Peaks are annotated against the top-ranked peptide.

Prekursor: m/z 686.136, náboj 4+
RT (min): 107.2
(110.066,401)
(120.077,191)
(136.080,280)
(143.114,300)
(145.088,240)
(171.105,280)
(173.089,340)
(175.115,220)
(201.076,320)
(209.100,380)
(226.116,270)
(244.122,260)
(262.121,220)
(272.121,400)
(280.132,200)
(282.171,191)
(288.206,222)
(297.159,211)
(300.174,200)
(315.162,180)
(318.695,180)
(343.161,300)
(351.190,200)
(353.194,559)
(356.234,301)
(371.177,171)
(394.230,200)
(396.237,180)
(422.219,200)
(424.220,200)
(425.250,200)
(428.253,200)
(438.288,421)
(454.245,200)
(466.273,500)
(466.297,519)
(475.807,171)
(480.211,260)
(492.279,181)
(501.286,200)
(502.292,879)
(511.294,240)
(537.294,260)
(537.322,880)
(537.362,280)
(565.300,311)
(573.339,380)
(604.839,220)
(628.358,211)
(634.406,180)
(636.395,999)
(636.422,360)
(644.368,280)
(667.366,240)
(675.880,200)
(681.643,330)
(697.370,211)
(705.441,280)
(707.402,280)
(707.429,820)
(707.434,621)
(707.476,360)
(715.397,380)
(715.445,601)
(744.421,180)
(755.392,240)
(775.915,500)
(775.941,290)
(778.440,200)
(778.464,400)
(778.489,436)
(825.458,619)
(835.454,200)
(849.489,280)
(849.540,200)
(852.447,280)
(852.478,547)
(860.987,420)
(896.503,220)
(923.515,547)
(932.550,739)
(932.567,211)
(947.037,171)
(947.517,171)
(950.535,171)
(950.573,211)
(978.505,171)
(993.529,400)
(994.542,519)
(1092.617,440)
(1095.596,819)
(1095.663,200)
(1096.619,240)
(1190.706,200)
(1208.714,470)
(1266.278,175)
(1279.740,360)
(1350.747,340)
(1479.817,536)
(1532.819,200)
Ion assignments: b5 at 636.395 | b4 at 537.322 | y4 at 502.292 | y11 at 1095.596 | b9-H2O at 932.550 | b6 at 707.434 | y17²⁺ at 825.458 | y9 at 923.515 | y8 at 852.478 | y15 at 1479.817 | b3 at 466.297 | y10 at 994.542 | y16²⁺ at 775.915 | b11 at 1092.617 | a3 at 438.288 | y18²⁺ at 860.987 | b7 at 778.464 | y5 at 573.339 | y7 at 715.397 | y14 at 1350.747 | prec-H2O⁴⁺ at 681.643 | y3-NH3 at 356.234 | internal AEAA at 343.161 | y6 at 644.368 | y18-NH3²⁺ at 852.447 | b10²⁺ at 511.294 | y14-NH3²⁺ at 667.366 | y12²⁺ at 604.839 | y19²⁺ at 896.503 | y14²⁺ at 675.880 | y8-NH3 at 835.454 | y16-H2O at 1532.819 | b8²⁺ at 425.250 | b1 at 282.171 | b5²⁺ at 318.695 | b9 at 950.535
Sequence: (itraq4)-HAIAVAAATAAVAEAALTAAHAAAEVVR 99%
Mods: an iTRAQ 4-plex tag on the N-terminus
Chemical formula: C117[13C]3H201N36[15N]O36
Calculated mass: 2740.5106 Da
Bonds covered: 22 of 27
Protein: Protein IQ-DOMAIN 23 (IQD23, Q9FIT1)
Protein positions: 58-85
Protein's organism: Arabidopsis thaliana
Order taken from the database: A2-I3, E25-R28

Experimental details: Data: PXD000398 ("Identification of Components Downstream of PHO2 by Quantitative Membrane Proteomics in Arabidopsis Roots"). Material from Arabidopsis thaliana was analysed. Conditions of this sample: material: root; fraction: SCX fraction 48. Proteins were subjected to digestion with trypsin. Which instrument? TripleTOF 5600.